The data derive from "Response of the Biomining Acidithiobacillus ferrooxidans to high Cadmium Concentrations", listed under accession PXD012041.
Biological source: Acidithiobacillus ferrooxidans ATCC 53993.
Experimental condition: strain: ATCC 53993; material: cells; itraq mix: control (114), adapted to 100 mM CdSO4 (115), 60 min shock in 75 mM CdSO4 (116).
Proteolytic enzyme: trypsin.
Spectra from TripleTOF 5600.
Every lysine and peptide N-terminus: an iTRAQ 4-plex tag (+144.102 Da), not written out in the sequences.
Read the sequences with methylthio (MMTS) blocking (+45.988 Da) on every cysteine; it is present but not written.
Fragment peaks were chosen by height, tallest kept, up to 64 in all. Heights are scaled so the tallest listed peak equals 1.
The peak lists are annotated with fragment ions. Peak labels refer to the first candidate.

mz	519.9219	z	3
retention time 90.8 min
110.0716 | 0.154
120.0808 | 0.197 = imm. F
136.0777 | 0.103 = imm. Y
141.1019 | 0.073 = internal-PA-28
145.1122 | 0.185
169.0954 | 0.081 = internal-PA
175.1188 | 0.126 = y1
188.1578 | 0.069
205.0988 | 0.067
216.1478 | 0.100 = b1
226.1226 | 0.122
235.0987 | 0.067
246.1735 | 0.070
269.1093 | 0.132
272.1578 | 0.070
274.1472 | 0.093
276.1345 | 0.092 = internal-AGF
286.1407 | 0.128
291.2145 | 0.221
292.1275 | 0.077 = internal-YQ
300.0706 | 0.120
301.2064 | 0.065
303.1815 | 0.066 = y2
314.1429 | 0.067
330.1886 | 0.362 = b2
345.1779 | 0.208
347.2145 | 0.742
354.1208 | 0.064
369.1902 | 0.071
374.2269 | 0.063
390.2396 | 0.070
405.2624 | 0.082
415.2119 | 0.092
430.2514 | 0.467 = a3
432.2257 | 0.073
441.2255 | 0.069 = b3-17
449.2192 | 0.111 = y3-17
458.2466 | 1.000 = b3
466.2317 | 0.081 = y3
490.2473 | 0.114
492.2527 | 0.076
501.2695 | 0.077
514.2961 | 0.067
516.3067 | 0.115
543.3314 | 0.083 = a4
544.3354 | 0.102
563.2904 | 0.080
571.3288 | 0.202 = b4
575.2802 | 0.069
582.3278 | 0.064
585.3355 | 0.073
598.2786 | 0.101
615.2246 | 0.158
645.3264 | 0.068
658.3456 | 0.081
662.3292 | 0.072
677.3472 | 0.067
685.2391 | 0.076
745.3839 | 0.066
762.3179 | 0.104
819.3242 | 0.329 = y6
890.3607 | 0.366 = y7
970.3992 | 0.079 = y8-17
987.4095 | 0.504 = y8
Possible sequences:
#1 ANQIPAGFCYQR, 0.99
Mods: only the fixed ones; Mass error: +5.7 ppm; Cleavages seen: 9 of 11